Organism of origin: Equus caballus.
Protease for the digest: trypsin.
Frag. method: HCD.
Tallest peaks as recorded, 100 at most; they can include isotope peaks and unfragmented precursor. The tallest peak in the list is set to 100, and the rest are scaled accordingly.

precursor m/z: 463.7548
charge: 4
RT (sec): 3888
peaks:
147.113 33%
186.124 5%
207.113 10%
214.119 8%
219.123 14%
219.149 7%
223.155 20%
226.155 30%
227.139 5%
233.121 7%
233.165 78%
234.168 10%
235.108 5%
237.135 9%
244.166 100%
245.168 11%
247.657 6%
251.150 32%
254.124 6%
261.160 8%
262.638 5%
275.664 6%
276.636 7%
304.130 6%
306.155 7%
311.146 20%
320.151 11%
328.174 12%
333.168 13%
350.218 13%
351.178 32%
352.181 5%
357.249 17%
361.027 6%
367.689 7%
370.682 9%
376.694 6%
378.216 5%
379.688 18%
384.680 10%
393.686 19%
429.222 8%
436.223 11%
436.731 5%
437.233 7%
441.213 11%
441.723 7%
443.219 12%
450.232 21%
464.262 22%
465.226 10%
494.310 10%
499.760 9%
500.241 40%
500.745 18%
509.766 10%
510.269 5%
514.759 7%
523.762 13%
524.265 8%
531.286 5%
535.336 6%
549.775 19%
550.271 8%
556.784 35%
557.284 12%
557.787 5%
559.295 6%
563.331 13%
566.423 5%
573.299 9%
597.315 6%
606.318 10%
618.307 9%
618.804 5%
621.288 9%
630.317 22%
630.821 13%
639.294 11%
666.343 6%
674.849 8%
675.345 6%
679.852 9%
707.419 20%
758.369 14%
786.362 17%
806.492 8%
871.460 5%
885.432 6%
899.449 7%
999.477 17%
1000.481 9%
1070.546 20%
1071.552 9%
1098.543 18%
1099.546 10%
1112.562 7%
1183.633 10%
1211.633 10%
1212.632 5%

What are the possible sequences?
FLGNRHSSFVNVHLPK [0.99]

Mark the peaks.
244.166 is y2, 233.165 is a2, 147.113 is y1, 351.178 is internal-NVH, 226.155 is y2-H2O, 630.317 is b11^2, 464.262 is internal-NVHL, 450.232 is b8^2, 707.419 is y6, 357.249 is y3, 630.821 is b11^2 13C, 523.762 is b9^2, 350.218 is internal-VHL, 328.174 is internal-GNR, 245.168 is y2 13C, 494.310 is y4, 234.168 is a2 13C, 573.299 is b10^2, 679.852 is b12^2, 806.492 is y7, 261.160 is b2, 524.265 is b9^2 13C, 514.759 is b9-H2O^2, 899.449 is b8, 247.657 is y4^2, 531.286 is y14^3, 352.181 is internal-NVH 13C, 227.139 is y2-NH3

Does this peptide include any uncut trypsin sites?
1, C-terminal to R5.